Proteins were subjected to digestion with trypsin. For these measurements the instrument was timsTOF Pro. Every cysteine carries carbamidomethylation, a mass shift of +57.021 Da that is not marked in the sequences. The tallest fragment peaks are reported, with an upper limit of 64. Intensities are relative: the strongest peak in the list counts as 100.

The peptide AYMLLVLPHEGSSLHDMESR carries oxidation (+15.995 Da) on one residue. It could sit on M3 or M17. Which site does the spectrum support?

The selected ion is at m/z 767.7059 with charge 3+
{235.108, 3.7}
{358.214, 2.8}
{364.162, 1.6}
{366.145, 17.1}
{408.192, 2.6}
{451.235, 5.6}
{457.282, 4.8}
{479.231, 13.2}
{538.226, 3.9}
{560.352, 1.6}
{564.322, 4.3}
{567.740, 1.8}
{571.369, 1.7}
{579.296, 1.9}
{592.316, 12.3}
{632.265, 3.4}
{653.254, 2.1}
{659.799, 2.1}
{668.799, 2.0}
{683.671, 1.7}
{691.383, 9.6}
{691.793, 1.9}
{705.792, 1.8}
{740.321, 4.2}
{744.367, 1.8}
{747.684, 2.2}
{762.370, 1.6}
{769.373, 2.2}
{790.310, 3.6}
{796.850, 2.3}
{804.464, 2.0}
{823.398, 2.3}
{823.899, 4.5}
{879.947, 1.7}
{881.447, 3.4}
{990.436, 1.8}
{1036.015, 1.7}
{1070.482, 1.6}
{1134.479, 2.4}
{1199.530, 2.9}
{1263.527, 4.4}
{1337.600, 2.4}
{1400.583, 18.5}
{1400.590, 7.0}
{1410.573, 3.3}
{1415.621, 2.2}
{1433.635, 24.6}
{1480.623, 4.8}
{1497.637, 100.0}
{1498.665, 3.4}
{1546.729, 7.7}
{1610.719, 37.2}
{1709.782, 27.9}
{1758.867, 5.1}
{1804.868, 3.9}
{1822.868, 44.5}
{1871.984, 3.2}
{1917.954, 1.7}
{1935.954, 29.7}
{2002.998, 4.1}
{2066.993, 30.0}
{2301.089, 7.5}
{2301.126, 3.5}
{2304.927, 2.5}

y13 at 1497.637, y14 at 1610.719 and y16 at 1822.868 will fit M17 but will not fit M3. AYMLLVLPHEGSSLHDM(+15.99)ESR, modified at M17.

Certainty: secure, 99%
Matched peaks: 538.23 -> y4 | 653.25 -> y5 | 790.31 -> y6 | 990.44 -> y8 | 1134.48 -> y10 | 567.74 -> y10^2 | 1263.53 -> y11 | 632.27 -> y11^2 | 1400.58 -> y12 | 1497.64 -> y13 | 1610.72 -> y14 | 1709.78 -> y15 | 1822.87 -> y16 | 1935.95 -> y17 | 2066.99 -> y18 | 235.11 -> b2 | 366.15 -> b3 | 479.23 -> b4 | 592.32 -> b5 | 691.38 -> b6 | 804.46 -> b7 | 1070.48 -> y10-64 | 1199.53 -> y11-64 | 691.79 -> y12-18^2 | 1433.64 -> y13-64 | 1480.62 -> y13-17 | 740.32 -> y13-18^2 | 1546.73 -> y14-64 | 796.85 -> y14-18^2 | 1758.87 -> y16-64 | 1804.87 -> y16-18 | 1917.95 -> y17-18 | 2003.00 -> y18-64 | 451.24 -> a4 | 564.32 -> a5 | 2301.09 -> precursor | 358.21 -> int. MLL | 364.16 -> int. PHE | 408.19 -> int. YML | 457.28 -> int. MLLV